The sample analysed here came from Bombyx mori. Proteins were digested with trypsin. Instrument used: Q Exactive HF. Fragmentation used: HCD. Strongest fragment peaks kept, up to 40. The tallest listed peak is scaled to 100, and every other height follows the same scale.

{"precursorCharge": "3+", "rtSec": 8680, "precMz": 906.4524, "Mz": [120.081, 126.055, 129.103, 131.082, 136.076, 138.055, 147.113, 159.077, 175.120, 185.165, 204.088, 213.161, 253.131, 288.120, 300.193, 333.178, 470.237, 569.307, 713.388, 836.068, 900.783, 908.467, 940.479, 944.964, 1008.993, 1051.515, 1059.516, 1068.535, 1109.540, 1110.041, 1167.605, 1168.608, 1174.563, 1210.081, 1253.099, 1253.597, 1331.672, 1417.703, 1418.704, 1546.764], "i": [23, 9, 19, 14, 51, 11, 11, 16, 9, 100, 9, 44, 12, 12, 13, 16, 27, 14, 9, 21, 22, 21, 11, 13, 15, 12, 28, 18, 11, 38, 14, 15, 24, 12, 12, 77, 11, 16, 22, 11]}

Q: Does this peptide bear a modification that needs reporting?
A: No reportable modification.

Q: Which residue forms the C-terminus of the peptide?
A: It is lysine (K).

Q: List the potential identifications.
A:
  LVSAETTQDNLQSYVQEEIVHGEK (firm, 99%)

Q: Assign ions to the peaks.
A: [(129.103, "y(1)-H2O"), (131.082, "int. SA-CO"), (136.076, "imm(Y)"), (147.113, "y(1)"), (159.077, "int. SA"), (185.165, "a(2)"), (213.161, "b(2)"), (288.120, "int. SAE"), (300.193, "b(3)"), (333.178, "y(3)"), (470.237, "y(4)"), (569.307, "y(5)"), (900.783, "parent-NH3+++"), (940.479, "y(8)"), (1051.515, "y(9)-NH3"), (1068.535, "y(9)"), (1109.540, "y(19)++"), (1167.605, "y(10)"), (1168.608, "y(10) isotope"), (1253.099, "y(22)++"), (1417.703, "y(12)"), (1418.704, "y(12) isotope")]